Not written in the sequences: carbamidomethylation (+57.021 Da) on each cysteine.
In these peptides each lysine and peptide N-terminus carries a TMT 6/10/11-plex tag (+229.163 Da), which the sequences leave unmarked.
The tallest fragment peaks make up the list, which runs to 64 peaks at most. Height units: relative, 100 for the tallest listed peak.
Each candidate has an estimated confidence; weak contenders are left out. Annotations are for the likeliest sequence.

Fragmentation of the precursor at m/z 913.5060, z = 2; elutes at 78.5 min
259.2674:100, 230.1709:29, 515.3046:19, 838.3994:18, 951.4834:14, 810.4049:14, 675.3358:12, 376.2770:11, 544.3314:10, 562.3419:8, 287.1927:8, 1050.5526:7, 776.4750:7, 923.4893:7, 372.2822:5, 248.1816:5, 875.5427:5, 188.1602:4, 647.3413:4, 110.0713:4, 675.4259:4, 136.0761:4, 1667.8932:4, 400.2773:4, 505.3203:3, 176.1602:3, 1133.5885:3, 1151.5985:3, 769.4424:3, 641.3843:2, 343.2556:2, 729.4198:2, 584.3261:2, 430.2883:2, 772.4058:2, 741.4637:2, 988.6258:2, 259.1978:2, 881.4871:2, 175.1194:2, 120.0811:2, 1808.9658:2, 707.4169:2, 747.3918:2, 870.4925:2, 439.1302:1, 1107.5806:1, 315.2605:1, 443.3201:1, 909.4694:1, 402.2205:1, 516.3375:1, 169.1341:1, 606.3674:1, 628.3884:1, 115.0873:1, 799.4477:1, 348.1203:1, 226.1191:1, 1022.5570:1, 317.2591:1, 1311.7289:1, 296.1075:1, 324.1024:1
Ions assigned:
  136.08 immonium Y
  230.17 whole tag
  259.20 a1
  287.19 b1
  372.28 a2
  376.28 y1
  400.28 b2
  439.13 DCY internal
  505.32 y2
  515.30 b3
  544.33 y3-H2O
  562.34 y3
  647.34 a4
  675.34 b4
  675.43 y4
  776.48 y5
  810.40 a5
  838.40 b5
  875.54 y6
  923.49 a6
  951.48 b6
  988.63 y7
  1022.56 a7
  1050.55 b7
  1133.59 b8-H2O
  1151.60 b8
  1311.73 y9
Ranked matches:
1. GIDCYIVTLGEK, 0.90
PTMs: only the fixed ones
Formula: C76[13C]8H138N16[15N]2O24S
Calculated mass: 1825.0061 Da
Error: -4.7 ppm
Share of listed intensity explained: 55%
Backbone bonds with an ion: 11 of 11
Probable second peptide in the scan: ISNPQTPVPTTSEM(ox)NDRDFVNELLTTEK [z=4] - b2 430.29, y3 606.37, b4 641.38, y4 707.42, b5 769.44, b6 870.49, y13 1808.97

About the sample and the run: Source species: Bacillus subtilis PY79. Conditions of this sample: strain: PY79; material: mature spores; extract: high pH reversed-phase peptide fraction; fraction: 4. The proteins had been digested by trypsin. Tandem mass spectra were obtained on Orbitrap Fusion.